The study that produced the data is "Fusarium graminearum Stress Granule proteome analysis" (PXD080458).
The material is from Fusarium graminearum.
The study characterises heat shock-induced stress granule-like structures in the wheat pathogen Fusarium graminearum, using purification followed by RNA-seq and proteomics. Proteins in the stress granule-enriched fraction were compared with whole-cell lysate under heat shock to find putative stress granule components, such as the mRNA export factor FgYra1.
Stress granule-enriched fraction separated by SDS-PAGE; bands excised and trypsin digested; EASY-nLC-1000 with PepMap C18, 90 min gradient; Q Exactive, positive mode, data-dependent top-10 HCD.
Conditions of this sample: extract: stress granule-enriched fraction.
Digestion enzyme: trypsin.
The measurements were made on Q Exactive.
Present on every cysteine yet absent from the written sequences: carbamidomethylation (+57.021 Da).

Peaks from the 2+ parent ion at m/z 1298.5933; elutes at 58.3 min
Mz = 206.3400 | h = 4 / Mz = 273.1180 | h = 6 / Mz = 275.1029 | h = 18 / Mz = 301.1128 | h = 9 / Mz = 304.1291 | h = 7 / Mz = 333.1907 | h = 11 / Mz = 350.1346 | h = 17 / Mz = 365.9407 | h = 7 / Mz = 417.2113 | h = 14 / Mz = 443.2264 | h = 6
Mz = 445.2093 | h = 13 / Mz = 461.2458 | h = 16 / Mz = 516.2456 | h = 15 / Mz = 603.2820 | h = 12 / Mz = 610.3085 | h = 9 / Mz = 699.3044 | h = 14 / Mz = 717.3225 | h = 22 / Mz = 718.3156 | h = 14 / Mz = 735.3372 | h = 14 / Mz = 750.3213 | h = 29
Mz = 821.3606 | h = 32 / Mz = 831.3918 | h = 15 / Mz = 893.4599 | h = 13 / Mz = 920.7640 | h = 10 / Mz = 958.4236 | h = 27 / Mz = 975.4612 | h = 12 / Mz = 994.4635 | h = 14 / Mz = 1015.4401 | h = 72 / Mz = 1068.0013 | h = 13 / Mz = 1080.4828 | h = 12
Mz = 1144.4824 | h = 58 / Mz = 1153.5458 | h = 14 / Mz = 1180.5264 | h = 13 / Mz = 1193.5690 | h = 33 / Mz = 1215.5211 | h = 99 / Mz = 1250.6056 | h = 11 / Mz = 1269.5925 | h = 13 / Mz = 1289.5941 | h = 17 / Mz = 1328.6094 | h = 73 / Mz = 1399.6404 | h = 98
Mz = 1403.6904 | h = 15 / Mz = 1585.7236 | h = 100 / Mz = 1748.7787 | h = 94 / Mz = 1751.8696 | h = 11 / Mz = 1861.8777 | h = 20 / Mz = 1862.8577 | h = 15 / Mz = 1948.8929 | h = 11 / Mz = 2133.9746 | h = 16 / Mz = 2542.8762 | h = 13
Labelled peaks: y14 at 1585.7236 | y11 at 1215.5211 | y13 at 1399.6404 | y15 at 1748.7787 | y12 at 1328.6094 | y9 at 1015.4401 | y10 at 1144.4824 | y7 at 821.3606 | y6 at 750.3213 | y8 at 958.4236 | b7-H2O at 717.3225 | y16 at 1861.8777 | b2-H2O at 275.1029 | b3 at 350.1346 | prec-H2O++ at 1289.5941 | y4 at 461.2458 | y19 at 2133.9746 | b5-H2O at 516.2456 | b8-NH3 at 831.3918 | b9-NH3 at 994.4635 | b7 at 735.3372 | b7-NH3 at 718.3156 | b4-H2O at 445.2093 | b10-NH3 at 1180.5264 | y3 at 333.1907 | y17 at 1948.8929 | b11-H2O at 1250.6056 | int. ANS at 273.1180
Best candidate: EYGLANSLYWALAEGHACEQSAR [secure, 99%]
Formula: C113H166N32O37S | Bonds covered: 16 of 22 | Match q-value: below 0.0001 | Measured neutral mass: 2595.172 Da